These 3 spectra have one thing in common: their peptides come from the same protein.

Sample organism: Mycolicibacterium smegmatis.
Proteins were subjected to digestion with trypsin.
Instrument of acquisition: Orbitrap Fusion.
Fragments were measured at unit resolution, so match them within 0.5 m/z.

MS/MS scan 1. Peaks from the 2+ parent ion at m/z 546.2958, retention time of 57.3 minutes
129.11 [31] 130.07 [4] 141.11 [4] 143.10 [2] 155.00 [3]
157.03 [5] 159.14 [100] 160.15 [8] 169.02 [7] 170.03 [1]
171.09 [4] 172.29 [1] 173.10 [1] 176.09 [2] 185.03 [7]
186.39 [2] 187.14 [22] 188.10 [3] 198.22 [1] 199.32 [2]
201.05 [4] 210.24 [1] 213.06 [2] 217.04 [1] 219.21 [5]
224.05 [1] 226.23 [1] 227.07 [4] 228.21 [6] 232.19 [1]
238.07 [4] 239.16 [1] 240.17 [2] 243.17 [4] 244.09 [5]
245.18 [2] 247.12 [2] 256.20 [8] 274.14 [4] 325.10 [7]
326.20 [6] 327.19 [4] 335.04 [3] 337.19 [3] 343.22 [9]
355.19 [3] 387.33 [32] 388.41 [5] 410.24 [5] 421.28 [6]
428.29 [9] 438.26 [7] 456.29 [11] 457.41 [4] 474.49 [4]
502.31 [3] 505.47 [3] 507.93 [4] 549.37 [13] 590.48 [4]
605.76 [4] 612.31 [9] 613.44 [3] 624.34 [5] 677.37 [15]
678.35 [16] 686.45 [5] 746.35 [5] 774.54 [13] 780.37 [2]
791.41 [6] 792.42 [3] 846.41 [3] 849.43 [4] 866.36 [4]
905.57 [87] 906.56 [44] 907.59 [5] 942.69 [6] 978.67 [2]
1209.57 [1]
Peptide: SVGGLEQFVR
Confidence: almost certain
Annotated peaks: 159.14 is a(2) | 905.57 is y(8) | 906.56 is y(8) iso1 | 387.33 is y(6)-H2O++ | 187.14 is b(2) | 678.35 is y(5) | 774.54 is y(6)-NH3 | 549.37 is y(4) | 256.20 is y(2)-H2O | 421.28 is y(3) | 791.41 is y(6) | 244.09 is b(3) | 274.14 is y(2) | 792.42 is y(6) iso1

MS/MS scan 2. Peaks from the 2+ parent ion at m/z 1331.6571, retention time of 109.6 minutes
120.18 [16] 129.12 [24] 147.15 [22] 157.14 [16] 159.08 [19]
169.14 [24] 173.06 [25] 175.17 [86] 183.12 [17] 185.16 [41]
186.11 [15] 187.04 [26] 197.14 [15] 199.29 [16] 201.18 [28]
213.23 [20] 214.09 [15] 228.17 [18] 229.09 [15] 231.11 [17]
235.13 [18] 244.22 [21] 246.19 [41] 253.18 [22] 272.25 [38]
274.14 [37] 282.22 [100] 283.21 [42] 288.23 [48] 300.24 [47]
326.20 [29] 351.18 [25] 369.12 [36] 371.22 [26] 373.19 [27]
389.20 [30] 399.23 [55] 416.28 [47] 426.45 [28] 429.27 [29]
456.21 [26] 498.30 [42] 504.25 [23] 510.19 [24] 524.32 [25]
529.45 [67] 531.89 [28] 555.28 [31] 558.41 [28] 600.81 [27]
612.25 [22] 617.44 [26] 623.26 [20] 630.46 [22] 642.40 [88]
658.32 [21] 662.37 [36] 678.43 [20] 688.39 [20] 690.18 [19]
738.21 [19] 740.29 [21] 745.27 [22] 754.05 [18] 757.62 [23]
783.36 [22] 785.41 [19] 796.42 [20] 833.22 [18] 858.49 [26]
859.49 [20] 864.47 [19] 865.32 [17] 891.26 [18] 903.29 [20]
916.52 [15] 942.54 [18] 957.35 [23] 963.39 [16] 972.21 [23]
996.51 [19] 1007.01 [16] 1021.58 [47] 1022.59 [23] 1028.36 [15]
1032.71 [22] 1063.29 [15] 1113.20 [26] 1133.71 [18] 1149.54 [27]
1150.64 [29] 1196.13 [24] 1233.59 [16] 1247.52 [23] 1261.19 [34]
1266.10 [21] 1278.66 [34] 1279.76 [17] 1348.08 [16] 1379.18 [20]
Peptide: VSLVSFGDETAMFEQYTDILQLR
Confidence: almost certain
Annotated peaks: 282.22 is b(3)-H2O | 642.40 is y(5) | 175.17 is y(1) | 529.45 is y(4) | 399.23 is b(4) | 288.23 is y(2) | 1021.58 is y(8) | 416.28 is y(3) | 300.24 is b(3) | 272.25 is a(3) | 662.37 is a(7) | 1278.66 is y(10) | 1149.54 is y(9) | 187.04 is b(2) | 371.22 is a(4) | 858.49 is y(7) | 169.14 is b(2)-H2O | 757.62 is y(6) | 1022.59 is y(8) iso1 | 159.08 is a(2) | 1279.76 is y(10) iso1 | 157.14 is y(1)-H2O | 120.18 is imm F | 916.52 is b(9)-H2O

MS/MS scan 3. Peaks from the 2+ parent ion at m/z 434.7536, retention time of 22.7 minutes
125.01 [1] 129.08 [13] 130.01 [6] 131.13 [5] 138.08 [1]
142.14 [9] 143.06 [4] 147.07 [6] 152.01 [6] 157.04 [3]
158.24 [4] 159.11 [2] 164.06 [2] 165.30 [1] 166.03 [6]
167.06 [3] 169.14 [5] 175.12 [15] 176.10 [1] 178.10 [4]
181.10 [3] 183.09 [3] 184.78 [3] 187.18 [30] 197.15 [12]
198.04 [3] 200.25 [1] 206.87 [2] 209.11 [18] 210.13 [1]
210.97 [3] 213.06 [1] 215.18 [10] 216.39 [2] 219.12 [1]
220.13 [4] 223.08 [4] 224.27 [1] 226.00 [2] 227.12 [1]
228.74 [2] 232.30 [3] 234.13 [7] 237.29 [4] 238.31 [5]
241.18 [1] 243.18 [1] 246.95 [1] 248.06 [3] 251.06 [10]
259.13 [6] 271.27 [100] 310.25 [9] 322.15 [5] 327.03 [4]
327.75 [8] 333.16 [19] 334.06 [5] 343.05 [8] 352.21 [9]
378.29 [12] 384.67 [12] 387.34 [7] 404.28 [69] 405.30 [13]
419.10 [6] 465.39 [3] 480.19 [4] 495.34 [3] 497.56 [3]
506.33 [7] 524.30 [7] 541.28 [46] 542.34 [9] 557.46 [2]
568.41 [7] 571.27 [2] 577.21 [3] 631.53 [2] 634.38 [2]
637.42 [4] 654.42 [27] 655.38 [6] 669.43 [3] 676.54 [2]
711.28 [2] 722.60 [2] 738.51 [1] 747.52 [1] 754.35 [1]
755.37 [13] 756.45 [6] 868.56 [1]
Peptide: LTLHAGTR
Confidence: almost certain
Annotated peaks: 271.27 is y(5)++ | 404.28 is y(4) | 541.28 is y(5) | 187.18 is a(2) | 654.42 is y(6) | 333.16 is y(3) | 175.12 is y(1) | 755.37 is y(7) | 405.30 is y(4) iso1 | 197.15 is b(2)-H2O | 378.29 is y(7)++ | 215.18 is b(2) | 310.25 is b(3)-H2O | 542.34 is y(5) iso1 | 524.30 is y(5)-NH3 | 756.45 is y(7) iso1 | 655.38 is y(6) iso1 | 259.13 is y(2)-NH3 | 637.42 is y(6)-NH3 | 465.39 is b(4)

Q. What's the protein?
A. Nuclease (MSMEI_0363, I7G300).

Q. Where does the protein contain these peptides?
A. SVGGLEQFVR (214-223), LTLHAGTR (897-904), VSLVSFGDETAMFEQYTDILQLR (923-945).

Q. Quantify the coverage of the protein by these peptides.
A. Sequence coverage: 41/1118 residues, 4%.